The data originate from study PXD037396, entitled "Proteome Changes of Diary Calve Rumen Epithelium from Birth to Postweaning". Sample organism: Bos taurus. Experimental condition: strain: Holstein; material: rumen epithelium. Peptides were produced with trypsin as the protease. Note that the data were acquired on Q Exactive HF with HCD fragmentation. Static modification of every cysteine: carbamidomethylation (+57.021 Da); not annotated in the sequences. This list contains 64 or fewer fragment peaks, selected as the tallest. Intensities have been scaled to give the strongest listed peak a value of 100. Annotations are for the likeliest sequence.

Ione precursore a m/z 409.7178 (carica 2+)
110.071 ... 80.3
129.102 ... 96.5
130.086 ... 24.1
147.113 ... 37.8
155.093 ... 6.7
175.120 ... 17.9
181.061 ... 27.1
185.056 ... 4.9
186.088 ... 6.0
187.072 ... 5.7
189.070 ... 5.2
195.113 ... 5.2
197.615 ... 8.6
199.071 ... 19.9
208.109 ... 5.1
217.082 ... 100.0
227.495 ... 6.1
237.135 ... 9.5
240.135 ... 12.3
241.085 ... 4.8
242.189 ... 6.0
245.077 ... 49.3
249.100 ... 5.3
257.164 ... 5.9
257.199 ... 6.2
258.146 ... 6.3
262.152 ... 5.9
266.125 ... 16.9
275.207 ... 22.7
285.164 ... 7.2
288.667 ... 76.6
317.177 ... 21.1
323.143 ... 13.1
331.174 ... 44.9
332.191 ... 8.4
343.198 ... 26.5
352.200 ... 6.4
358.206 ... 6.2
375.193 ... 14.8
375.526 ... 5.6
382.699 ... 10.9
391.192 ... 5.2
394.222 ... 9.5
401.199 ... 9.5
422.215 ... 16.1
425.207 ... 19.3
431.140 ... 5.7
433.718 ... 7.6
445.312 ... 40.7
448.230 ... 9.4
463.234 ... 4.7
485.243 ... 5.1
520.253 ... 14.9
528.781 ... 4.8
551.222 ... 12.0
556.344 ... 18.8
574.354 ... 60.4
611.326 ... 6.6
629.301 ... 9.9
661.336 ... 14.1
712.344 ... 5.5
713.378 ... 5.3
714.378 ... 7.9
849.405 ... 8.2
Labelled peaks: y_1 +K at 147.113 | y_4 +GKL at 445.312 | y_5 +E at 574.354 | y_6++ +E at 352.200 | b_2 +DE at 245.077 | b_4 +EG at 431.140 | y_1-H2O at 129.102 | y_1-NH3 at 130.086 | y_5-H2O at 556.344 | y_6-H2O++ at 343.198 | a_2 at 217.082 | precursor-NH3++ at 401.199
Proposed peptides:
  DEEGKLK (probable)
  DEEGLKK (outside chance)
These differ by one swap of neighbours.
Formula: C34H59N9O14
Calculated mass: 817.4181 Da
From protein: Serine/threonine-protein phosphatase 2A 55 kDa regulatory subunit B (PPP2R2C, F1MY94)
Residues: 134-140
Organism: Bos taurus
Neutral mass: 817.421 Da
Order not shown by the fragments: K5-L6